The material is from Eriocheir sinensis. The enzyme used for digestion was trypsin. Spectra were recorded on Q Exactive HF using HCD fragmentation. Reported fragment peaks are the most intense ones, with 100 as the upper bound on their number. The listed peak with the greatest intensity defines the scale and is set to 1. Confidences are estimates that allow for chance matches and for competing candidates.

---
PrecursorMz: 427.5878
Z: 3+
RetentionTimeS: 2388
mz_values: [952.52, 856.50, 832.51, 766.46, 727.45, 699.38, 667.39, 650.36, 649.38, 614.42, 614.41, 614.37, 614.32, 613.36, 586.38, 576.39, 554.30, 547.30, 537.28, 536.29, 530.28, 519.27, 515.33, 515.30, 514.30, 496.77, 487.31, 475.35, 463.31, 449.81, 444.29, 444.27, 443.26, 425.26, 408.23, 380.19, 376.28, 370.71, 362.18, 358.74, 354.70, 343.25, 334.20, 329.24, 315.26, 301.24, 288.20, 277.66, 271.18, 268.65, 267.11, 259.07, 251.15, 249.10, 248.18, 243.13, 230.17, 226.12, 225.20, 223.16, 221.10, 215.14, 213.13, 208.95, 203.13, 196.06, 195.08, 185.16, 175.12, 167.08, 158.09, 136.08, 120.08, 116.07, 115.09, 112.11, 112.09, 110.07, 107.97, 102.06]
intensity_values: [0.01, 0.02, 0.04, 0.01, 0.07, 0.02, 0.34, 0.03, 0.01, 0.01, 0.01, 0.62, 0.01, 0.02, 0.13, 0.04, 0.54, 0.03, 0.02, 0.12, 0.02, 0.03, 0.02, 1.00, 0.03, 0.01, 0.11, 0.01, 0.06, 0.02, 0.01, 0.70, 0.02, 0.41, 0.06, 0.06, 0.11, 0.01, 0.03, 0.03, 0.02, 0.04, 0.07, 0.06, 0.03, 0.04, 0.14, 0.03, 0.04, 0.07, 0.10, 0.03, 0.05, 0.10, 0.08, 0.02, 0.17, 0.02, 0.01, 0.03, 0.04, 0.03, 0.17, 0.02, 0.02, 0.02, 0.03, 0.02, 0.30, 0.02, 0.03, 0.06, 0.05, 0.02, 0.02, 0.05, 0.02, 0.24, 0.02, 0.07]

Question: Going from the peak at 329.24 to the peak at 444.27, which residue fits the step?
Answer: Here the gap is 115.03, a match for aspartate (D) with its residue mass of 115.03.

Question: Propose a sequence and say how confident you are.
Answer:
  [+229.1629]-VDAVIEHLR, high

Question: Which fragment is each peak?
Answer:
- 102.06: imm E
- 110.07: imm H
- 112.09: imm R-NH3
- 158.09: y1-NH3
- 175.12: y1
- 213.13: y3++
- 215.14: internal IE-CO
- 223.16: internal HL-CO
- 230.17: tag ion
- 243.13: internal IE
- 249.10: internal EH-H2O
- 251.15: internal HL
- 267.11: internal EH
- 268.65: y4-H2O++
- 271.18: y2-NH3
- 277.66: y4++
- 288.20: y2
- 301.24: a1
- 329.24: b1
- 334.20: y5++
- 362.18: internal IEH-H2O
- 380.19: internal IEH
- 408.23: y3-NH3
- 425.26: y3
- 444.27: b2
- 487.31: a3
- 515.30: b3
- 536.29: y4-H2O
- 537.28: y4-NH3
- 554.30: y4
- 586.38: a4
- 614.37: b4
- 649.38: y5-H2O
- 650.36: y5-NH3
- 667.39: y5
- 727.45: b5
- 766.46: y6
- 856.50: b6
- 952.52: y8

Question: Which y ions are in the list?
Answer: y1, y2, y3, y4, y5, y6 and y8.

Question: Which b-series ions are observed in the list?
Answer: b1, b2, b3, b4, b5 and b6.

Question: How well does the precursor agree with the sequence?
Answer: The theoretical m/z is 427.5890, which gives an error of -2.8 ppm.

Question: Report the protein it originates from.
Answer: Heat shock protein 60 (HSP60, A0A0H4ADE0), residues 147 to 155.